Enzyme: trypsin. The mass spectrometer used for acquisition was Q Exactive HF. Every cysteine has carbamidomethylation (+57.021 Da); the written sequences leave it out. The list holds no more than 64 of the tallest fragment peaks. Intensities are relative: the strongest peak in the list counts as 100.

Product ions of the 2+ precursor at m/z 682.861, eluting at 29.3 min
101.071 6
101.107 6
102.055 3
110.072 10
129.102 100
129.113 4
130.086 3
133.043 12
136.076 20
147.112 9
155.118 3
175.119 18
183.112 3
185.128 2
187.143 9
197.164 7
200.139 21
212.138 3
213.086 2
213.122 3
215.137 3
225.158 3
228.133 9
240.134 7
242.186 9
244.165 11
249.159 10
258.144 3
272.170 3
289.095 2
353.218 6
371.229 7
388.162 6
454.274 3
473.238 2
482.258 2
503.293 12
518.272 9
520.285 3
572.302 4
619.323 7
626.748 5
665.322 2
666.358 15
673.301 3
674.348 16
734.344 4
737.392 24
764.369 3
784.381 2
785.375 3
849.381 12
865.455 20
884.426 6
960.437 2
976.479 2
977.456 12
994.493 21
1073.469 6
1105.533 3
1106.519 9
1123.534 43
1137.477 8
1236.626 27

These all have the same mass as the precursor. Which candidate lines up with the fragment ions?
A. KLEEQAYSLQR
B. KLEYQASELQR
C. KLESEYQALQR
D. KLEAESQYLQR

The answer is A.

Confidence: near certain
Identified fragments:
101.071,imm(Q)
101.107,a1
102.055,imm(E)
129.113,imm(R)
136.076,imm(Y)
175.119,y1
225.158,b2-NH3
242.186,b2
353.218,b3-H2O
371.229,b3
482.258,b4-H2O
503.293,y4
666.358,y5
674.348,parent-NH3++
737.392,y6
865.455,y7
976.479,y8-H2O
994.493,y8
1105.533,y9-H2O
1106.519,y9-NH3
1123.534,y9
1236.626,y10
Looks chimeric with: NLCQDDTPM(+15.99)VR/2 at m/z 682.80, with b2 228.133, b3 388.162, y4 518.272, y5 619.323, y7 849.381